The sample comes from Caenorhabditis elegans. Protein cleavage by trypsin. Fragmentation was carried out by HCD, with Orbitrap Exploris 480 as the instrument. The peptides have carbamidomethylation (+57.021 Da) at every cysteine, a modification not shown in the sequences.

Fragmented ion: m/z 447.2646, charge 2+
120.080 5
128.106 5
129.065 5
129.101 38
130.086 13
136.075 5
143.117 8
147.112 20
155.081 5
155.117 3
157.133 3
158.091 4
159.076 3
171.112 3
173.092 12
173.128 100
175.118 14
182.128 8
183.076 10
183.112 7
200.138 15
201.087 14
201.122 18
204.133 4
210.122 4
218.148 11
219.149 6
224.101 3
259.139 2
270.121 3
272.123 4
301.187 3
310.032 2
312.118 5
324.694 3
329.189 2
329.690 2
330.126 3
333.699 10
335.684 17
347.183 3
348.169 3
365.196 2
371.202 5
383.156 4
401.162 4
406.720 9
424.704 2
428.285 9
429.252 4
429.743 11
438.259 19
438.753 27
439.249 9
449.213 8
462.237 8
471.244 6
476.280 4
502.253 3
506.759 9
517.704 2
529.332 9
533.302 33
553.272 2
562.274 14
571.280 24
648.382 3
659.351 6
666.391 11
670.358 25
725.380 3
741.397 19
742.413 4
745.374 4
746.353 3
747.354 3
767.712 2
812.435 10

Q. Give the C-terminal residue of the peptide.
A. It is lysine (K).

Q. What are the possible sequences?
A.
1. QVHTPLAK (confidence 0.99)

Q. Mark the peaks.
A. 147.112: y1; 218.148: y2; 428.285: y4; 529.332: y5; 666.391: y6; 333.699: y6^2; 129.101: y1-H2O; 130.086: y1-NH3; 201.122: y2-NH3; 648.382: y6-H2O; 324.694: y6-H2O^2; 210.122: b2-H2O; 347.183: b3-H2O; 348.169: b3-NH3; 449.213: b4-NH3; 659.351: b6-NH3; 329.690: b6-H2O^2; 200.138: a2; 438.259: prec-H2O^2; 438.753: prec-NH3^2